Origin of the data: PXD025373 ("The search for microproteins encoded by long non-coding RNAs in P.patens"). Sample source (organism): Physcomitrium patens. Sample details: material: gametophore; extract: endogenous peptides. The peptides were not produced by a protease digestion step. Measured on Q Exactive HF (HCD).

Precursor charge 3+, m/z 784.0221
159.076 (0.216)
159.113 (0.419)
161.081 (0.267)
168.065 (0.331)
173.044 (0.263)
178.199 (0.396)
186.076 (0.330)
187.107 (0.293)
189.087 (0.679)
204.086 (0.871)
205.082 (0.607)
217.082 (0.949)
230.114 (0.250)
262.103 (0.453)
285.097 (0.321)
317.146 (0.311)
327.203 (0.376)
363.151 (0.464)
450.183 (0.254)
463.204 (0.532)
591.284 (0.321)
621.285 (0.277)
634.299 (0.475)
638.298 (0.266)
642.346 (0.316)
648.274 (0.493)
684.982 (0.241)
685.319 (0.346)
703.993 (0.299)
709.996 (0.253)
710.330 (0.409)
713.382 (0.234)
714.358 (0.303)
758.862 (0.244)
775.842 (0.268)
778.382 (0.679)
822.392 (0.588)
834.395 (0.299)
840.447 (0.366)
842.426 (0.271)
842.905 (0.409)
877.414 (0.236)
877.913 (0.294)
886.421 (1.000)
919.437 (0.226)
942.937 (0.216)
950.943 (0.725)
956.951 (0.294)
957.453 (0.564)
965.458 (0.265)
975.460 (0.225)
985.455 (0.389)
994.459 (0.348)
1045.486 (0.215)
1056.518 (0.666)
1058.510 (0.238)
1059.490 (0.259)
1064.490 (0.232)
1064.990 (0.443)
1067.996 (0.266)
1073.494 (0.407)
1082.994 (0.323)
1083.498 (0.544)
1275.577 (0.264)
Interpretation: SEPTKVAEDVKSEDGAQESTGAD [99%]
Modifications: none; Monoisotopic mass: 2349.0456 Da; Precursor error: -0.5 ppm; Bond coverage: 12 of 22; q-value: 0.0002; Measured neutral mass: 2349.044 Da; Stretches of unproven order: S1-E2, P3-V6, K11-A16, A22-D23
Marked peaks:
205.08,y2
262.10,y3
363.15,y4
450.18,y5
217.08,b2
642.35,b6
713.38,b7
842.43,b8
957.45,b9
1056.52,b10
822.39,b16 2+
886.42,b17 2+
950.94,b18 2+
994.46,b19 2+
1073.49,b21 2+
877.41,b17-H2O 2+
877.91,b17-NH3 2+
985.46,b19-H2O 2+
1064.49,b21-H2O 2+
1064.99,b21-NH3 2+
189.09,a2
159.08,int(TG)
230.11,int(TGA)
317.15,int(STGA)
327.20,int(PTK)
Probable co-eluting peptide: SVTDVEEKSTPQSENVETESR, 3+, precursor 784.37. Ions: b2 187.11, y5 621.29, y7 834.40, b9 975.46, y11 1275.58